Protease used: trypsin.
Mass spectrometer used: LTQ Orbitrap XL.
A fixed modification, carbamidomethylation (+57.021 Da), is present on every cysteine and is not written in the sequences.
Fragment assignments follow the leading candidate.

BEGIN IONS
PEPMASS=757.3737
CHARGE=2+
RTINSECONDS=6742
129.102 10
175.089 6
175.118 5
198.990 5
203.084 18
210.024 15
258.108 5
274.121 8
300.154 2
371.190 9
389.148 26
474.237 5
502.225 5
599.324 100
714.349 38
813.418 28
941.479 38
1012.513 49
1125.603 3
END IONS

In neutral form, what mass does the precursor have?
1512.733 Da, where the mass equals 2 times (m/z − 1.00728).

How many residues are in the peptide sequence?
The peptide is 15 residues long.

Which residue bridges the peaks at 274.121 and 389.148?
The residue matching the gap of 115.027 is aspartate (D), residue mass 115.027.

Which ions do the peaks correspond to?
mz,ion
175.118,y1
599.324,y6
714.349,y7
813.418,y8
941.479,y9
1012.513,y10
1125.603,y11
203.084,b2
274.121,b3
389.148,b4
502.225,b5
175.089,a2
474.237,a5
258.108,int(AAD)
300.154,int(ADL)
371.190,int(AADL)

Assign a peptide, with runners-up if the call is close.
1. MAADLAQVDPANAAR [99%]

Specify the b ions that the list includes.
b2, b3, b4 and b5.

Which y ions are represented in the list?
y1, y6, y7, y8, y9, y10 and y11.